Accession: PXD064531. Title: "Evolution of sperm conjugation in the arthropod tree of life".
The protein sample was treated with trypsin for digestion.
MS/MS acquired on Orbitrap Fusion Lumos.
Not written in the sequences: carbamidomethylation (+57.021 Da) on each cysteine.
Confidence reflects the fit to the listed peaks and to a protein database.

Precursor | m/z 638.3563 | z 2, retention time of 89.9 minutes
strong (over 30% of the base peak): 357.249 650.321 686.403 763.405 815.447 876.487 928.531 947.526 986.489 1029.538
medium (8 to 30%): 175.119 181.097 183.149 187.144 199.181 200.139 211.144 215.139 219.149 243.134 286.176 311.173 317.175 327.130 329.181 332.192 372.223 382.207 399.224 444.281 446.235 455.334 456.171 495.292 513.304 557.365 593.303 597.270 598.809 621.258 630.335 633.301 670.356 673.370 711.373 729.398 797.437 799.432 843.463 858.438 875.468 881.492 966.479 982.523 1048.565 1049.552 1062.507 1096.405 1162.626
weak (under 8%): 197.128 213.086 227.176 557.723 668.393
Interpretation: GGITALLGFNGAGK - confident
Modifications: none; Chemical formula: C57H94N16O17; Calculated mass: 1274.6983 Da; Mass error: -0.2 ppm; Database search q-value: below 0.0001; Protein match: ABC transporter domain-containing protein (g.20062, A0A1B6F927); Location: 534-547; Precursor neutral mass: 1274.698 Da
Peaks accounted for:
- 332.19: y4
- 446.24: y5
- 593.30: y6
- 650.32: y7
- 763.41: y8
- 382.21: y8^2+
- 876.49: y9
- 947.53: y10
- 1048.57: y11
- 329.18: b4
- 513.30: b6
- 633.30: y7-NH3
- 311.17: b4-H2O
- 495.29: b6-H2O
- 200.14: a3
- 286.18: internal ITA
Probable second peptide in the scan: VKLEMQEQLEELSPIK [z=3] - y3 357.25, y4 444.28, y5 557.37, y6 686.40, b6 729.40, y7 815.45, b7 858.44, y8 928.53, b8 986.49